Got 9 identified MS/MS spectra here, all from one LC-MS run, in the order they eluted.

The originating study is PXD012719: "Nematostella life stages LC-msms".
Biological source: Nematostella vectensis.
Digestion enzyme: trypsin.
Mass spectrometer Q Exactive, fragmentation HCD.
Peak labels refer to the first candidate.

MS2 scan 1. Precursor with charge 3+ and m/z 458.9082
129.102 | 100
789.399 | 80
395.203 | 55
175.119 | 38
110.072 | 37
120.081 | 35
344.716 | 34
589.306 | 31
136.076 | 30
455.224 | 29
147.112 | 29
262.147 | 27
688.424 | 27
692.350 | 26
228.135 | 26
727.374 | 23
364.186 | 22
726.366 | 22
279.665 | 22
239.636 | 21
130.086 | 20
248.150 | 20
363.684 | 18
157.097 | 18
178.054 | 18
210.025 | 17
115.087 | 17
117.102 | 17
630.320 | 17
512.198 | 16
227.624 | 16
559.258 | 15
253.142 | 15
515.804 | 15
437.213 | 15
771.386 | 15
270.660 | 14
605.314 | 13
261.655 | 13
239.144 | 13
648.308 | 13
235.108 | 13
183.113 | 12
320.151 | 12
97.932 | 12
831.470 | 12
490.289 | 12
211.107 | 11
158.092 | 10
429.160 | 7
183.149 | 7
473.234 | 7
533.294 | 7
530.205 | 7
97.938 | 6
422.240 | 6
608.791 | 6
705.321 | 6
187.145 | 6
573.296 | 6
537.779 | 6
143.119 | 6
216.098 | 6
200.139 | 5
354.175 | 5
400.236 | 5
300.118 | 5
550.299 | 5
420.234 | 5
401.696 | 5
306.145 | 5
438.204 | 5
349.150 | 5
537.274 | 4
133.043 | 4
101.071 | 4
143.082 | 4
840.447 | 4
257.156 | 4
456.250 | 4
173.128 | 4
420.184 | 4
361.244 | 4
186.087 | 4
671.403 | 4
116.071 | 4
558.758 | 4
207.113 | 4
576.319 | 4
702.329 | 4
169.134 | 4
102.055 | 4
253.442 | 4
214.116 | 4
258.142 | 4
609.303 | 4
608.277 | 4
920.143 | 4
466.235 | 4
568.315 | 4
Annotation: y1 +K at 147.112, y3 +TI at 361.244, y4 +E at 490.289, y5 +D at 605.314, y6 +S at 692.350, y7 +P at 789.399, y7++ at 395.203, b2 +EK at 258.142, b4 +NT at 473.234, y1-H2O at 129.102, y1-NH3 at 130.086, y7-H2O at 771.386, b3-H2O at 354.175, b4-H2O at 455.224, b5-H2O at 568.315, a1 at 102.055, internal PSD at 300.118, internal PSDE at 429.160, internal PSDET at 530.205
Top hit: EKNTLPSDETIK, 0.99
Theoretical neutral mass: 1373.7038 Da | Error: -0.8 ppm | Explained intensity: 31% | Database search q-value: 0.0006

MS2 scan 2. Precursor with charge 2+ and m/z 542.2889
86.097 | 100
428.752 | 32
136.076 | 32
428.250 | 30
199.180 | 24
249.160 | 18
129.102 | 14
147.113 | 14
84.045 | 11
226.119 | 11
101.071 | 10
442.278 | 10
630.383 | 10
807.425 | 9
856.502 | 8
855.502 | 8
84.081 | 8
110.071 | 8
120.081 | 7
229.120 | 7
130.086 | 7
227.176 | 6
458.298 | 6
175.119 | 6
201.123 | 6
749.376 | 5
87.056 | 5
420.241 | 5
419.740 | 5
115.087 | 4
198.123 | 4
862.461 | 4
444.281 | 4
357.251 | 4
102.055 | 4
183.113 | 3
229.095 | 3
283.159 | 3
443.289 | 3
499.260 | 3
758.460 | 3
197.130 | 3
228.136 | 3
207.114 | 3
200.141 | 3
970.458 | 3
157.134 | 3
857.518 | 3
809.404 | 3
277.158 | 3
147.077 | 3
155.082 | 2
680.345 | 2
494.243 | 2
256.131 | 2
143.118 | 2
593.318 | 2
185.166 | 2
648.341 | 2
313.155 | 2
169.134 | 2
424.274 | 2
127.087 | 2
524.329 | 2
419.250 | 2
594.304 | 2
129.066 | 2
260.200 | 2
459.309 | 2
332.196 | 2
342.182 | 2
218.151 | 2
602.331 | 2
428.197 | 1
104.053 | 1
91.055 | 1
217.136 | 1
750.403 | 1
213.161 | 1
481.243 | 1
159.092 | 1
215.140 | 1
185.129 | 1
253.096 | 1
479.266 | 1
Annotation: y1 +K at 147.113, y2 +L at 260.200, y4 +PT at 458.298, y6 +YE at 750.403, y7 +G at 807.425, b2 +YL at 277.158, y1-H2O at 129.102, y1-NH3 at 130.086, a2 at 249.160, E-H2O immonium at 84.045, K-NH3 immonium at 84.081, L/I immonium at 86.097, E immonium at 102.055, Y immonium at 136.076
Top hit: YLGYEPTLK, 0.95
Theoretical neutral mass: 1082.5648 Da | Error: -1.4 ppm | Explained intensity: 41% | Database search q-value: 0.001

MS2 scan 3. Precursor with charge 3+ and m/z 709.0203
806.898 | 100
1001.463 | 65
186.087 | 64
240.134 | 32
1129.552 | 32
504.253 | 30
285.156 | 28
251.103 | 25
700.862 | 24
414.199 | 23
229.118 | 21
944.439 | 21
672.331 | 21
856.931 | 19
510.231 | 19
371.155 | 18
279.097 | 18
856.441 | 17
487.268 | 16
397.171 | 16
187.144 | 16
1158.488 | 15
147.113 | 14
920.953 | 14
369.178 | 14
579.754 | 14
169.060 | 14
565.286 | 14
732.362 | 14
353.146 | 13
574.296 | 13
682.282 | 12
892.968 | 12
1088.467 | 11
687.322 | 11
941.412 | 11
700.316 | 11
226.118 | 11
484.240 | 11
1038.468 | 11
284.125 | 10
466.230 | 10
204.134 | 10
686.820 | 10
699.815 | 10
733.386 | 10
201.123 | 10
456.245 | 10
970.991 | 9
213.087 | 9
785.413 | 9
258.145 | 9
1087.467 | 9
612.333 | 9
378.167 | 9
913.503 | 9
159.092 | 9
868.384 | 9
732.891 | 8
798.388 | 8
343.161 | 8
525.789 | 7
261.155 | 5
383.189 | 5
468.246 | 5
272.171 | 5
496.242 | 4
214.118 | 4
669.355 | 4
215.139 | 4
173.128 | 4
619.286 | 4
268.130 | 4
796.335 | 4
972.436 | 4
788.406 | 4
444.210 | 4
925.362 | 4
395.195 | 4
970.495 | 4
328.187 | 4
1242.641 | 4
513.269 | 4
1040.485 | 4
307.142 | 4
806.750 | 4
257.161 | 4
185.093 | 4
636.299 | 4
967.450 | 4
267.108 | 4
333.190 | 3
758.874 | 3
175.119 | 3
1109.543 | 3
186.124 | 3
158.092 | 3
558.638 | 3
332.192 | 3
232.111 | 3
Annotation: y1 +R at 175.119, y6 at 504.253, y7 +D at 619.286, y8 +I at 732.362, y10 +PD at 944.439, y11 +G at 1001.463, y12 +K at 1129.552, y12++ at 565.286, y13 +I at 1242.641, y15++ +AS at 700.862, y17++ +PD at 806.898, y18++ +V at 856.441, y19++ +E at 920.953, y20++ +V at 970.495, b2 +AN at 186.087, b3 +V at 285.156, b4 +E at 414.199, b5 +V at 513.269, y17-NH3++ at 798.388, b2-NH3 at 169.060, b3-NH3 at 268.130, b4-NH3 at 397.171, b5-NH3 at 496.242, b21-NH3++ at 967.450, a2 at 158.092, a3 at 257.161, internal SI-CO at 173.128, internal PD-CO at 185.093, internal KG at 186.124, internal SI at 201.123, internal PD at 213.087, internal NV at 214.118, internal VE at 229.118, internal PDA at 284.125, internal VEV at 328.187, internal NVE at 343.161, internal PDAS at 371.155, internal PDASI at 484.240, internal PDASIK at 612.333
Top hit: ANVEVPDASIKGPDIDGSAGGR, 0.99
Theoretical neutral mass: 2124.0447 Da | Error: -2.7 ppm | Explained intensity: 53% | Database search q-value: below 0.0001

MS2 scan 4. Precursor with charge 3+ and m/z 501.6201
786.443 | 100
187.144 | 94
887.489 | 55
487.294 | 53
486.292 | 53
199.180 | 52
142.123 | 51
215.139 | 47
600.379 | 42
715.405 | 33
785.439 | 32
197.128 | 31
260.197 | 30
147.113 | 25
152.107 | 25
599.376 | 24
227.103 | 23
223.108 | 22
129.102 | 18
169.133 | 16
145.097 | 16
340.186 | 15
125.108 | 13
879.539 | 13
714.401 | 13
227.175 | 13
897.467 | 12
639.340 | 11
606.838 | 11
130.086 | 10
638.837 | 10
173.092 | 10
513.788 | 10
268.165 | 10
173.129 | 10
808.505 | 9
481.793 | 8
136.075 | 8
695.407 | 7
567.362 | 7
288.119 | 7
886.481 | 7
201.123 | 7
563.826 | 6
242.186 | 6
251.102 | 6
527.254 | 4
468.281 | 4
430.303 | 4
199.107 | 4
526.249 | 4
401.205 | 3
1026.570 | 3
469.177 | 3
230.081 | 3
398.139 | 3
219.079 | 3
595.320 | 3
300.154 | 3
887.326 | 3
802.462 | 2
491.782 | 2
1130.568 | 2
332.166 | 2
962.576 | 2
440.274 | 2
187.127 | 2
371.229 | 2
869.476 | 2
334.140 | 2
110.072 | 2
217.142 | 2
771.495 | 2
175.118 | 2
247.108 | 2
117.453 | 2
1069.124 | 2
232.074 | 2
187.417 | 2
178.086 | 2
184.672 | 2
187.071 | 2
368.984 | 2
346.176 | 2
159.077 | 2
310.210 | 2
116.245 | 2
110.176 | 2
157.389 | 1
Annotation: y1 +K at 147.113, y2 +I at 260.197, y3++ +L at 187.144, y4 +G at 430.303, y5 +H at 567.362, y7 +IQ at 808.505, y8 +A at 879.539, y8++ at 440.274, y9 +M[+15.9949] at 1026.570, y9++ at 513.788, y10++ +Y at 595.320, y11++ +S at 638.837, b2 +II at 227.175, b10 at 1130.568, y1-H2O at 129.102, y1-NH3 at 130.086, y2-H2O at 242.186, y9-CH4SO at 962.576, y9-CH4SO++ at 481.793, y11-CH4SO++ at 606.838, a2 at 199.180, internal M[+15.9949]AI at 332.166, internal SYM[+15.9949] at 398.139, internal SYM[+15.9949]A at 469.177, H immonium at 110.072, Y immonium at 136.075, y11++ 13C at 639.340
Top hit: IISYM[+15.9949]AIQHGLIK, 0.99
Theoretical neutral mass: 1501.8327 Da | Error: +3.9 ppm | Explained intensity: 31% | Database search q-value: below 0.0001

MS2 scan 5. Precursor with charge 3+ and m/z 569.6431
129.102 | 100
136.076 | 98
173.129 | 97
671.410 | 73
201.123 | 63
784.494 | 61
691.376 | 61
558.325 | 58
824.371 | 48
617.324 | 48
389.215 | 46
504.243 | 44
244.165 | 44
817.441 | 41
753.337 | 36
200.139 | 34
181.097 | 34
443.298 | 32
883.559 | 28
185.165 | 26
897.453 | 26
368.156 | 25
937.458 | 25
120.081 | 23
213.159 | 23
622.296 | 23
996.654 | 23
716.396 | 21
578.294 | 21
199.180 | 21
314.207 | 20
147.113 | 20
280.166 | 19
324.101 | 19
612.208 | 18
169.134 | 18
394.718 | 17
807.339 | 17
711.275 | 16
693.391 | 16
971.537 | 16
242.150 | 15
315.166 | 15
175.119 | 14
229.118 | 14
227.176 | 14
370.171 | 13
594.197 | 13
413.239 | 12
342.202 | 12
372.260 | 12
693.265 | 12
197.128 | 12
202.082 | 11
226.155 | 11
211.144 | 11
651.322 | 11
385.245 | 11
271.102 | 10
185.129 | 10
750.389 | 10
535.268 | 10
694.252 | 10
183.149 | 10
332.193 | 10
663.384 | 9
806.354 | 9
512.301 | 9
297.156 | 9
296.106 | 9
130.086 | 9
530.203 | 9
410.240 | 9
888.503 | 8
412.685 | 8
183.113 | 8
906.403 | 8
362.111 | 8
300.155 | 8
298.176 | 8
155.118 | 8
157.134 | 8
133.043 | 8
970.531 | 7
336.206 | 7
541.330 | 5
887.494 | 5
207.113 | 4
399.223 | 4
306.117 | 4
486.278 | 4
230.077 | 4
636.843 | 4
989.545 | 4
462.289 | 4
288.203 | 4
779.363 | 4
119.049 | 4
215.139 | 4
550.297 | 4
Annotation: y1 +K at 147.113, y2 +P at 244.165, y3 +K at 372.260, y4 +A at 443.298, y5 +D at 558.325, y6 +I at 671.410, y6++ at 336.206, y7 +I at 784.494, y8 +V at 883.559, y9 +L at 996.654, b2 +YC[+57.0215] at 324.101, b5 +SNS at 612.208, b6 +V at 711.275, y1-H2O at 129.102, y1-NH3 at 130.086, y2-H2O at 226.155, b5-H2O at 594.197, b6-H2O at 693.265, b6-NH3 at 694.252, b7-H2O at 806.354, b7-NH3 at 807.339, b8-NH3 at 906.403, a2 at 296.106, internal IDA at 300.155, internal DAK at 315.166, internal IID at 342.202, internal C[+57.0215]SN at 362.111, internal IIDA at 413.239, C(cam) immonium at 133.043, Y immonium at 136.076
Top hit: YC[+57.0215]SNSVLVIIDAKPK, 0.99
Theoretical neutral mass: 1705.9073 Da | Error: +0.1 ppm | Explained intensity: 38% | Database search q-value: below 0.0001

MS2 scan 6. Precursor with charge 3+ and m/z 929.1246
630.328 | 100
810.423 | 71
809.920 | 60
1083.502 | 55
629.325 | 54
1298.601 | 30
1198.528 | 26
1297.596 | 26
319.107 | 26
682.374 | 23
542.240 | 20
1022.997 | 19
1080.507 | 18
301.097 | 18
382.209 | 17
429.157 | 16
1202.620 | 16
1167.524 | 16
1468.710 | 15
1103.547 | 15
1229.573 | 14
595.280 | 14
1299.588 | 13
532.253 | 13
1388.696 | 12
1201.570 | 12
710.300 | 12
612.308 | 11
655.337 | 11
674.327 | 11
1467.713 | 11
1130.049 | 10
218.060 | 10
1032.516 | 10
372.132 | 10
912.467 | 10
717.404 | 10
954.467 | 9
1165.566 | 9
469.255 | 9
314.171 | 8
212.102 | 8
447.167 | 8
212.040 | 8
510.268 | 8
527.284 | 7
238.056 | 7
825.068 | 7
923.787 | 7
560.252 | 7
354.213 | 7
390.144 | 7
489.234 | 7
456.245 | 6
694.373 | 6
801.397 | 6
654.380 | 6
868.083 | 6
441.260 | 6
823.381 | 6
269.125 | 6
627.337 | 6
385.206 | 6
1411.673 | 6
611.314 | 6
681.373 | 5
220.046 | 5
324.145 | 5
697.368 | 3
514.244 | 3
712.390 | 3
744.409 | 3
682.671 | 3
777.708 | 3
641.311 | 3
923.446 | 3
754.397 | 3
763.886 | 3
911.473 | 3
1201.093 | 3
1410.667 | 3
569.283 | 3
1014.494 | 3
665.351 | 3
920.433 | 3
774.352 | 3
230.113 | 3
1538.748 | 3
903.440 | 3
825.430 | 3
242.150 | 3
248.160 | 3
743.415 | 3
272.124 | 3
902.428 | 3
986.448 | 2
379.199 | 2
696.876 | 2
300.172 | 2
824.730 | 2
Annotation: y6 at 717.404, y11++ at 696.876, y13++ +PE at 809.920, y16++ +SSD at 954.467, y17++ +H at 1022.997, y18++ +D at 1080.507, y19++ +V at 1130.049, y20++ +A at 1165.566, y21++ +A at 1201.093, y22+++ +A at 824.730, b3 +ALE at 314.171, b4 +A at 385.206, b5 +A at 456.245, b6 +A at 527.284, b12 at 1167.524, y13-NH3++ at 801.397, y15-NH3++ at 902.428, y17-NH3++ at 1014.494, b24-NH3++ at 1297.596, prec-NH3+++ at 923.446, y13++ 13C at 810.423, prec-NH3+++ 13C at 923.787
Top hit: ALEAAAVDHSSDPEKFREDLMNIAR, 0.90
Theoretical neutral mass: 2784.3501 Da | Error: +0.7 ppm | Explained intensity: 27% | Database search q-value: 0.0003

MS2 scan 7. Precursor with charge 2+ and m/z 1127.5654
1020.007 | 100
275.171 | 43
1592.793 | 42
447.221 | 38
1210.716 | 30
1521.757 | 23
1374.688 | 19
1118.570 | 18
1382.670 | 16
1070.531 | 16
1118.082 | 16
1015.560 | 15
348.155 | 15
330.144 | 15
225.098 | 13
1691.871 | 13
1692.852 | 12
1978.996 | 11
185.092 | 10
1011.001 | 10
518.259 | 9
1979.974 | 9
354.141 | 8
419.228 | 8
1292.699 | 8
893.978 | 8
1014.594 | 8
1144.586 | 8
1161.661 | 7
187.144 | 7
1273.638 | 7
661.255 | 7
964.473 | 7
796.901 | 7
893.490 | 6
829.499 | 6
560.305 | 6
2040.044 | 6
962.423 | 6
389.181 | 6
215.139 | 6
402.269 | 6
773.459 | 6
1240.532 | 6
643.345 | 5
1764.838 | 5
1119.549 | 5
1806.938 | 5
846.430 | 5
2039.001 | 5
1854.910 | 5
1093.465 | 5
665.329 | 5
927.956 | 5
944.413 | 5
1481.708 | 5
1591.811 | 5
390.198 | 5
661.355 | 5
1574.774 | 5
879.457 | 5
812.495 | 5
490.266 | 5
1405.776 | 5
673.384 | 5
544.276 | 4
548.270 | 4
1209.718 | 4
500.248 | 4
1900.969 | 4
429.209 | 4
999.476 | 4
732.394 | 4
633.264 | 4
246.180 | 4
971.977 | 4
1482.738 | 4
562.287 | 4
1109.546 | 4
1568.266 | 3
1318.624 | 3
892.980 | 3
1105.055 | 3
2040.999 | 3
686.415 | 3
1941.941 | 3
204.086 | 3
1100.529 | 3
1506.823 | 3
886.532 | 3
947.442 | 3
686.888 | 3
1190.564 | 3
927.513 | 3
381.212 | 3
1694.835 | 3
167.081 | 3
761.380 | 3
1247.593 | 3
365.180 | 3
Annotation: y3 +GAK at 275.171, y4 +D at 390.198, y5 +G at 447.221, y6 +I at 560.305, y7 +L at 673.384, y8 +R at 829.499, y10 +GE at 1015.560, y11 +E at 1144.586, y12 +E at 1273.638, y13 +T at 1374.688, y14 +F at 1521.757, y14++ at 761.380, y15 +A at 1592.793, y15++ at 796.901, y16 +V at 1691.871, y16++ at 846.430, y17 +Y at 1854.910, y17++ at 927.956, y18 +S at 1941.941, y19 +P at 2039.001, y19++ at 1020.007, y20++ +T at 1070.531, b2 +IT at 215.139, b5 +PSY at 562.287, b6 +V at 661.355, b7 +A at 732.394, b8 +F at 879.457, b10 +TE at 1109.546, b16 at 1806.938, b18 +GD at 1978.996, y5-H2O at 429.209, y15-H2O at 1574.774, y19-H2O++ at 1011.001, b4-H2O at 381.212, b5-H2O at 544.276, b6-H2O at 643.345, a2 at 187.144, prec-H2O++ at 1118.082, prec-NH3++ at 1118.570, internal PS-H2O at 167.081, internal PS at 185.092, internal PSY-H2O at 330.144, internal PSY at 348.155, internal VAFT at 419.228, internal PSYVA at 518.259, internal PSYVAF at 665.329
Top hit: ITPSYVAFTEEGERLIGDGAK as its M+1 isotope, 0.90
Theoretical neutral mass: 2252.1325 Da | Explained intensity: 64%

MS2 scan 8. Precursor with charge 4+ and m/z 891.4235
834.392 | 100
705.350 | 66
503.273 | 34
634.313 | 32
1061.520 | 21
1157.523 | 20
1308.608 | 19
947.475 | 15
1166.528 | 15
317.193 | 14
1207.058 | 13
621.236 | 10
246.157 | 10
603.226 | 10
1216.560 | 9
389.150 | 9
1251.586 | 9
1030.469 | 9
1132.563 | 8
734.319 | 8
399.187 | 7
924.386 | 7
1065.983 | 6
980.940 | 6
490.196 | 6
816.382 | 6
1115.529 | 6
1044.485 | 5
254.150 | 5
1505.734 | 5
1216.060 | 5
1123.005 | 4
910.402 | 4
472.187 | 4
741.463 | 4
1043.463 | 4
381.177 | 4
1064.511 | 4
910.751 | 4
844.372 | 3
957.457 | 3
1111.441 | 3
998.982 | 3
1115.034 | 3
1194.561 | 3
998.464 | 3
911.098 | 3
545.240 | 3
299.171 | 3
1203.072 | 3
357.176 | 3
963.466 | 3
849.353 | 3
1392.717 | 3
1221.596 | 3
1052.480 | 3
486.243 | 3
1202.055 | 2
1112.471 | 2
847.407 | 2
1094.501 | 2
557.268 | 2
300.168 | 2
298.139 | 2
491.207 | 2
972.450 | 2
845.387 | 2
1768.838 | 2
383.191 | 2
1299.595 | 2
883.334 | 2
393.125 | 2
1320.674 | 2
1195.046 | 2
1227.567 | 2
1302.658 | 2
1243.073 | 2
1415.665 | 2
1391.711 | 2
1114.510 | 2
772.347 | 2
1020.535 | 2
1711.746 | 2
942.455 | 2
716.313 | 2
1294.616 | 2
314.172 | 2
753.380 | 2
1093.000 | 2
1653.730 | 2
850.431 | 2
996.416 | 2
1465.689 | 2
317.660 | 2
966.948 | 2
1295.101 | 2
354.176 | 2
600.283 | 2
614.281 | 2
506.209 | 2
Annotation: y2 +AR at 246.157, y3 +A at 317.193, y4 +W at 503.273, y5 +M at 634.313, y5++ at 317.660, y6 +A at 705.350, y7 +E at 834.392, y8 +I at 947.475, y9 +N at 1061.520, y10 +A at 1132.563, b3 +DLC[+57.0215] at 389.150, b4 +T at 490.196, b22++ at 1166.528, b23++ +V at 1216.060, b24++ +A at 1251.586, b25++ +N at 1308.608, y3-NH3 at 300.168, y4-NH3 at 486.243, y7-H2O at 816.382, y9-NH3 at 1044.485, y10-NH3 at 1115.529, b4-H2O at 472.187, b22-H2O++ at 1157.523, b23-H2O++ at 1207.058, b24-NH3++ at 1243.073, b25-H2O++ at 1299.595, internal ANI at 299.171, internal IEA at 314.172, internal NIE at 357.176, b23++ 13C at 1216.560
Top hit: DLC[+57.0215]TTIDFDPDKAM[+15.9949]GHIVAGGTVANIEAMWAAR, 0.90
Theoretical neutral mass: 3561.6691 Da | Error: -1.2 ppm | Explained intensity: 67% | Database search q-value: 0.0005

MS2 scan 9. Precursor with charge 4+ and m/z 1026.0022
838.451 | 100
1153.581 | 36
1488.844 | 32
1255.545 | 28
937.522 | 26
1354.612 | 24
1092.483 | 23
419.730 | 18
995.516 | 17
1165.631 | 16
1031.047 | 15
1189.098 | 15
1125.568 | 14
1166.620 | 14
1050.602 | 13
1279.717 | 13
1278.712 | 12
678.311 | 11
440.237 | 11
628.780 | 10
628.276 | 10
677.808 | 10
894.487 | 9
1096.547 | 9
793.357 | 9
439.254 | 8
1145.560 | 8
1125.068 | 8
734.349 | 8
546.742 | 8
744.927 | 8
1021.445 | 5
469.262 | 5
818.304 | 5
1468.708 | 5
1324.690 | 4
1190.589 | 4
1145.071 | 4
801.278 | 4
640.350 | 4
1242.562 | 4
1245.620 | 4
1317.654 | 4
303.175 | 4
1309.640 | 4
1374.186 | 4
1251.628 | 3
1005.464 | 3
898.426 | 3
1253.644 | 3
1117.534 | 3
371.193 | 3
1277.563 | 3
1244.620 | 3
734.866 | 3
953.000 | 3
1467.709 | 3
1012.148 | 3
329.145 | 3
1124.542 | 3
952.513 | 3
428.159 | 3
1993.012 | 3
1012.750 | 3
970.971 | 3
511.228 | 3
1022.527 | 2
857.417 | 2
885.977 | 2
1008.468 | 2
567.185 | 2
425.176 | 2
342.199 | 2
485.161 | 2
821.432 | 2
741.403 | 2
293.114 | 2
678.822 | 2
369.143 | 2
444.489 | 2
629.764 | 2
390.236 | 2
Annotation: y2 +QR at 303.175, y3 +H at 440.237, y5 +SL at 640.350, y6 +T at 741.403, y7 +P at 838.451, y7++ at 419.730, y8 +V at 937.522, y8++ at 469.262, y9 +I at 1050.602, y10 +D at 1165.631, y11 +L at 1278.712, y13 +PI at 1488.844, y13++ at 744.927, y16++ +GNQ at 894.487, y18++ +SD at 995.516, y19++ +A at 1031.047, y20++ +M at 1096.547, y21++ +G at 1125.068, y22++ +G at 1153.581, y23++ +A at 1189.098, y25++ +EQ at 1317.654, y26++ +I at 1374.186, b3 +LLY at 390.236, b6 +EC[+57.0215]N at 793.357, b8 +PM at 1021.445, b9 +A at 1092.483, b10 +Y at 1255.545, b11 +V at 1354.612, b12 +I at 1467.709, y7-NH3 at 821.432, y16-NH3++ at 885.977, y19-NH3++ at 1022.527, y22-NH3++ at 1145.071, y24-NH3++ at 1244.620, internal YE at 293.114, internal EQA at 329.145, internal VIE at 342.199, internal IEQ at 371.193, internal PILD at 439.254, internal YEC[+57.0215]N at 567.185, y21++ 13C at 1125.568, y11 13C at 1279.717, b12 13C at 1468.708
Top hit: LLYEC[+57.0215]NPMAYVIEQAGGMASDGNQPILDIVPTSLHQR, 0.99
Theoretical neutral mass: 4099.9806 Da | Error: -0.2 ppm | Explained intensity: 75% | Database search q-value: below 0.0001